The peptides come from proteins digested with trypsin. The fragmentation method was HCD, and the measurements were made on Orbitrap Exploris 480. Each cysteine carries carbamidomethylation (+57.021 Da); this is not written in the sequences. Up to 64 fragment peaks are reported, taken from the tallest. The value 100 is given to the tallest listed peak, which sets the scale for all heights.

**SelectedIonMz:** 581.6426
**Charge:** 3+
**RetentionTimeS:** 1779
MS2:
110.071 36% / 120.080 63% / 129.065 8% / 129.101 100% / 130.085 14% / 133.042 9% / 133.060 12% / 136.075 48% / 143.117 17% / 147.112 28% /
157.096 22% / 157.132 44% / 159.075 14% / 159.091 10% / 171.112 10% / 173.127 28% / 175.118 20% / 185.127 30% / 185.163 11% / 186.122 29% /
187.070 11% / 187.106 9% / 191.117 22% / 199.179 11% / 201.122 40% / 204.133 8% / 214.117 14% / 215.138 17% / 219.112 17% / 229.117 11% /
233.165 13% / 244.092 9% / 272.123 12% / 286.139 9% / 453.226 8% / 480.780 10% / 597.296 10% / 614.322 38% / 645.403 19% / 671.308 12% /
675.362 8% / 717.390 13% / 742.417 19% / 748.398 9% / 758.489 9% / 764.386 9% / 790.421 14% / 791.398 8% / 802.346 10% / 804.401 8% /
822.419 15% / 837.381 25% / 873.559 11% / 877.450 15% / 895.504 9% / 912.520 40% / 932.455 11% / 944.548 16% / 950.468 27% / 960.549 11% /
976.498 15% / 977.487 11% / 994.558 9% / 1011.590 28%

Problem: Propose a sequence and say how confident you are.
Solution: VGDAM[Oxidation]EIVGIKPDRLN
Confidence in the match: very high, 99%

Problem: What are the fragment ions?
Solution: 129.101 = a2; 133.060 = y1; 157.096 = b2; 229.117 = y2-NH3; 244.092 = internal GDA; 272.123 = b3; 597.296 = y5-NH3; 614.322 = y5; 742.417 = y6; 790.421 = y15-CH4SO^2; 822.419 = y15^2; 912.520 = y8; 994.558 = y9-NH3; 1011.590 = y9

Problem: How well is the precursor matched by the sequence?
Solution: Calculation gives m/z 581.6417, hence an error of +1.5 ppm.

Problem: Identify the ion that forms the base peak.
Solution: The ion a2 accounts for m/z 129.101: the first 2 residues (VG), charge 1+, minus CO.

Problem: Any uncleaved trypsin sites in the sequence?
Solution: 1 altogether: after R14.